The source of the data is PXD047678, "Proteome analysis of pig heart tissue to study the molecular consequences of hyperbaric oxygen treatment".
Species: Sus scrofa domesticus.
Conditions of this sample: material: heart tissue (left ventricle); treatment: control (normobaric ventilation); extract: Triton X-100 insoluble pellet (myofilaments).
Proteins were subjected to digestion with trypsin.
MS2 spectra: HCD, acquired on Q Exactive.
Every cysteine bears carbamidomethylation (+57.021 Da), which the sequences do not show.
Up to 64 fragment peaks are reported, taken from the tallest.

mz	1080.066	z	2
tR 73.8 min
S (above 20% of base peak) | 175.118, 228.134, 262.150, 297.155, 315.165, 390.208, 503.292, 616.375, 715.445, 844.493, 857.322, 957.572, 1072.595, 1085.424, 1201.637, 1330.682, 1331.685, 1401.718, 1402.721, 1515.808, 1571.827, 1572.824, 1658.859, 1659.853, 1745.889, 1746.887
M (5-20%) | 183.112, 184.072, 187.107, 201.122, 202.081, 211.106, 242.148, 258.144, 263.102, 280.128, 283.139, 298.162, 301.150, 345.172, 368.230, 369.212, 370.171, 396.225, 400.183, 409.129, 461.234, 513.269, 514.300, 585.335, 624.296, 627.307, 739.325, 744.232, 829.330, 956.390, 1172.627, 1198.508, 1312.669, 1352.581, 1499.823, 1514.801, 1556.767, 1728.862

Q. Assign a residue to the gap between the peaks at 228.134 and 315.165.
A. They sit 87.031 apart, and that matches serine (S) (residue mass 87.032).

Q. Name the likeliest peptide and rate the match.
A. INSVSSGLAEEDLEVLLQSR - 0.99

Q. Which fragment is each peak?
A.
- y1, 175.118
- internal NS-H2O, 184.072
- internal SV, 187.107
- internal NS, 202.081
- b2-NH3, 211.106
- b2, 228.134
- internal LQ, 242.148
- internal SGL, 258.144
- y2, 262.150
- internal NSV-H2O, 283.139
- b3-H2O, 297.155
- internal NSV, 301.150
- b3, 315.165
- y3, 390.208
- b4-H2O, 396.225
- y4, 503.292
- y5, 616.375
- b7-H2O, 627.307
- y6, 715.445
- y7, 844.493
- y8, 957.572
- y9, 1072.595
- y10, 1201.637
- y11-H2O, 1312.669
- y11, 1330.682
- y11 isotope, 1331.685
- y12, 1401.718
- y12 isotope, 1402.721
- y13, 1514.801
- y13 isotope, 1515.808
- y14, 1571.827
- y14 isotope, 1572.824
- y15, 1658.859
- y15 isotope, 1659.853
- y16-NH3, 1728.862
- y16, 1745.889
- y16 isotope, 1746.887

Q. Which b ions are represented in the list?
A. b2 and b3.

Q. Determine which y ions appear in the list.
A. y1, y2, y3, y4, y5, y6, y7, y8, y9, y10, y11, y12, y13, y14, y15 and y16.

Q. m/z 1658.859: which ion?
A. m/z 1658.859 is labelled y15, which refers to the last 15 residues (SGLAEEDLEVLLQSR), charge 1+.